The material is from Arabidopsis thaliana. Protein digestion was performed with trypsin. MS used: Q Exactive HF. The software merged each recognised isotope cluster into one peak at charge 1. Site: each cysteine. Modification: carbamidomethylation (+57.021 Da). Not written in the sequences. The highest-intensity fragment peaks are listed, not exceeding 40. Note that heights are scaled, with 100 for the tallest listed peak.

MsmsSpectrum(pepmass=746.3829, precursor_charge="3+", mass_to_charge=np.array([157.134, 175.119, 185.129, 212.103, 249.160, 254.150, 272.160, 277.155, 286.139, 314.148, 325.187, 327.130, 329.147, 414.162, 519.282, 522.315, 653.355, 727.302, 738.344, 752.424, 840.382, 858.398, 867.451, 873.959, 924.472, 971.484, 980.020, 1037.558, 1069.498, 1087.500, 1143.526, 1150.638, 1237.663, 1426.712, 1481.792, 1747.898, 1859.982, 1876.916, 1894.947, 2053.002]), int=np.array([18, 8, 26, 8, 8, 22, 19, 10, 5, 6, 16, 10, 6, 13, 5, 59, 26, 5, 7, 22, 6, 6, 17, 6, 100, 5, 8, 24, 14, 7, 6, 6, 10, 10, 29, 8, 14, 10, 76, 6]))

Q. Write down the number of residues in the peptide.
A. Residue count: 21.

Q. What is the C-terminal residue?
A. That is arginine (R).

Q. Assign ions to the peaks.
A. y1 175.119; y4 522.315; y5 653.355; y6 752.424; y7 867.451; y8 924.472; y9 1037.558; y9^2 519.282; y10 1150.638; y11 1237.663; y13 1481.792; y17 1894.947; y19 2053.002; b2 185.129; b3 272.160; b11 1087.500; b3-H2O 254.150; b4-H2O 325.187; b8-H2O 738.344; b11-H2O 1069.498; a2 157.134; internal-PN 212.103; internal-LGD 286.139; internal-PND 327.130; internal-PNDS 414.162

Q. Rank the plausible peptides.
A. LASAPNDSPFSLLGDVMPHLR (secure, 99%)

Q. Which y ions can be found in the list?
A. y1, y4, y5, y6, y7, y8, y9, y10, y11, y13, y17 and y19.